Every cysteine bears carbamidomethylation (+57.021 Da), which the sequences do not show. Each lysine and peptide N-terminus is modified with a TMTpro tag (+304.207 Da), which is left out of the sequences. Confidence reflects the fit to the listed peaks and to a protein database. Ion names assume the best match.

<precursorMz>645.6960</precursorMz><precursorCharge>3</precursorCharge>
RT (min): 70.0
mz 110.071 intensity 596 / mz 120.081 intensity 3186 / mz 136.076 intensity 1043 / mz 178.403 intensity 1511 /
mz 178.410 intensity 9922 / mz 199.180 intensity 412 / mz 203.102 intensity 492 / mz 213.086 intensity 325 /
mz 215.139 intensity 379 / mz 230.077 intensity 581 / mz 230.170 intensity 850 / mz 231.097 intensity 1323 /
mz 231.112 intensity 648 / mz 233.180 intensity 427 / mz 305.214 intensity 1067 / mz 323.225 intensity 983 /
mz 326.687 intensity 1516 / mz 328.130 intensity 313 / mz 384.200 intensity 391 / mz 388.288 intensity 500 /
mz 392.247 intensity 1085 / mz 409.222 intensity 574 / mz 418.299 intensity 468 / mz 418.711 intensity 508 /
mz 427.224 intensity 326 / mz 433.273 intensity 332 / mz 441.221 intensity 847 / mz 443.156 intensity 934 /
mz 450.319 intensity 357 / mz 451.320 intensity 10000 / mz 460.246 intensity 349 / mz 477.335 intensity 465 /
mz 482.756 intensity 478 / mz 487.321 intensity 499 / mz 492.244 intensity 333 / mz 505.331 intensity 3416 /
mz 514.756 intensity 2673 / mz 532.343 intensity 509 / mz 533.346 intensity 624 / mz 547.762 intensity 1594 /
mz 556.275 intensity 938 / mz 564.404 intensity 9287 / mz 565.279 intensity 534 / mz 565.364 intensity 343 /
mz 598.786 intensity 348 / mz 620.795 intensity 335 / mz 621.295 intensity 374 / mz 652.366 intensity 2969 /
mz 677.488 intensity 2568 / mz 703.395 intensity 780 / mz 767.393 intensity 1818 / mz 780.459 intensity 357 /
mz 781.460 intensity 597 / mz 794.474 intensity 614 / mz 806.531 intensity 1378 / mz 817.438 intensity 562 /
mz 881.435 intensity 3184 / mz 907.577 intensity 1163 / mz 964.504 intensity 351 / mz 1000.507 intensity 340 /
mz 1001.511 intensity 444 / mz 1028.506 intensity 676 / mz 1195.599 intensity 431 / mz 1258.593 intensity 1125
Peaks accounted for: 120.08 [F immonium], 203.10 [internal-TE-CO], 213.09 [internal-TE-H2O], 230.08 [internal-DN], 231.10 [internal-TE], 305.21 [tag ion], 392.25 [b_1], 451.32 [y_1], 477.34 [a_2], 487.32 [b_2-H2O], 505.33 [b_2], 564.40 [y_2], 652.37 [b_3], 677.49 [y_3], 703.40 [b_4-CH4SO], 767.39 [b_4], 806.53 [y_4], 817.44 [b_5-CH4SO], 881.44 [b_5], 907.58 [y_5], 964.50 [b_6-CH4SO], 1000.51 [a_6], 1028.51 [b_6], 1258.59 [b_8]
Rank 1: SIM(ox)DNFTEIIK
Confidence: confident, 99%
Elemental formula: C74[13C]14H145N15[15N]4O26S; Calculated monoisotopic mass: 1934.0680 Da; Precursor mass error: -0.9 ppm

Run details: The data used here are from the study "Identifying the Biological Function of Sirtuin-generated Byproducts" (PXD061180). The sample was sourced from Homo sapiens. Sample conditions: strain: HCT116; material: cell lysate; extract: soluble fraction after 48-58 °C heat gradient; multiplexed treatments: water control, O-acetyl-ADP-ribose, ADP-ribose, nicotinamide, NAD, AMP (1 mM each). The proteins had been digested by trypsin. Which instrument and fragmentation? Orbitrap Fusion Lumos and HCD.